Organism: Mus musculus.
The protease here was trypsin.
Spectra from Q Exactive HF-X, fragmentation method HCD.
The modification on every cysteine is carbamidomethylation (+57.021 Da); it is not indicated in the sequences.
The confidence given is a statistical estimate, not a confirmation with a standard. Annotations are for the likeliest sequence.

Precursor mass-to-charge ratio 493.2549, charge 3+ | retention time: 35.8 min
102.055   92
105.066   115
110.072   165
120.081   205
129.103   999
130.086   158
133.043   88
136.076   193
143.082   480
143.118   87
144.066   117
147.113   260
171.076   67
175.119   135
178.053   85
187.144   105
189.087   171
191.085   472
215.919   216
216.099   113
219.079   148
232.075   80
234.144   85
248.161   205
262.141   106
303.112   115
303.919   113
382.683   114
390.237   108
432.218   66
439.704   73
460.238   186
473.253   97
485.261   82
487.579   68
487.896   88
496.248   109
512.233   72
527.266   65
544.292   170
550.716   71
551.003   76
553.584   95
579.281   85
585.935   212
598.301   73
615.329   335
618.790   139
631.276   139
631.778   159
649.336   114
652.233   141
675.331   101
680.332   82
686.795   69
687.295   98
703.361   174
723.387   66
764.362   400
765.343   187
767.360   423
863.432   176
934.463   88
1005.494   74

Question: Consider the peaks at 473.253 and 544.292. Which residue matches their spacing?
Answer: The residue mass of alanine (A) is 71.037, which matches the gap of 71.039.

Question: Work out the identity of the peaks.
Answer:
129.10 → y(1)-H2O
764.36 → y(6)
615.33 → b(6)
147.11 → y(1)
863.43 → y(7)
544.29 → b(5)
130.09 → y(1)-NH3
618.79 → y(11)^2
303.11 → int. ACA
382.68 → y(6)^2
649.34 → y(5)
390.24 → y(3)
262.14 → y(2)
675.33 → y(12)^2
473.25 → b(4)
133.04 → imm(C(cam))
934.46 → y(8)
1005.49 → y(9)
598.30 → b(6)-NH3
487.58 → precursor-NH3^3
432.22 → y(7)^2
527.27 → b(5)-NH3

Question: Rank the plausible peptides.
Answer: KIACAAVDCVKDK
P(correct): 99%
Runners-up: n/a

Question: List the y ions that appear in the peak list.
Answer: y1, y2, y3, y5, y6, y7, y8, y9, y11 and y12.

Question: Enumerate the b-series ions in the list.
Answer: b4, b5 and b6.

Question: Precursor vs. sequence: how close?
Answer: theoretical_mz=493.2549; error=0.0 ppm.